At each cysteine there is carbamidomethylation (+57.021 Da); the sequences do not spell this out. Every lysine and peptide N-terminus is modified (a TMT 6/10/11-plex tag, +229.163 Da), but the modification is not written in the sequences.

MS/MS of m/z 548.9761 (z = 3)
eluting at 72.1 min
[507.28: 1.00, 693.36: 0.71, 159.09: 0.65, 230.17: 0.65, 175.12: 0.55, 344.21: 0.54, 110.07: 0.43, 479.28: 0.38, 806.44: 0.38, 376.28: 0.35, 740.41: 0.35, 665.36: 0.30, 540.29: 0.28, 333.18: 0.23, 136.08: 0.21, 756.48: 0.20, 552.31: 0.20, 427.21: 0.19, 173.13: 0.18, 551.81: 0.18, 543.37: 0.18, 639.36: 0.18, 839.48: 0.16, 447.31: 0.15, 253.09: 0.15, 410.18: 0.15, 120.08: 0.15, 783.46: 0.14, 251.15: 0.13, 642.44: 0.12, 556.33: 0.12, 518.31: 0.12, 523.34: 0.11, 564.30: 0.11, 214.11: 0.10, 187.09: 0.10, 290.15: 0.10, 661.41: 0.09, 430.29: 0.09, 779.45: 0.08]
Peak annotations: 110.07 = immonium H | 136.08 = immonium Y | 159.09 = immonium W | 175.12 = y1 | 214.11 = y3(2+) | 230.17 = intact tag | 251.15 = internal-LH | 253.09 = internal-HD | 290.15 = y2 | 344.21 = b1 | 410.18 = y3-17 | 427.21 = y3 | 479.28 = a2 | 507.28 = b2 | 540.29 = y4 | 639.36 = y5 | 665.36 = a3 | 693.36 = b3 | 740.41 = y6 | 806.44 = b4 | 839.48 = y7
Call: NYWLVTVLHDR 99%
Chemical formula: C74[13C]4H118N19[15N]O19; Theoretical neutral mass: 1643.8987 Da; Matched intensity: 72%; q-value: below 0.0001; Source protein: Prolyl-tRNA synthetase associated domain-containing protein 1 (Prorsd1, Q9D820); Position in protein: 59-69; Species: Mus musculus; Residues the ladder does not order: none

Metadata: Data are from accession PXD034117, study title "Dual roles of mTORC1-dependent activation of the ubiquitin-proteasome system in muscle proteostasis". Sample origin: Mus musculus. The sample: material: skeletal muscle. Peptides were produced with trypsin as the protease. Note that the instrument was Q Exactive HF.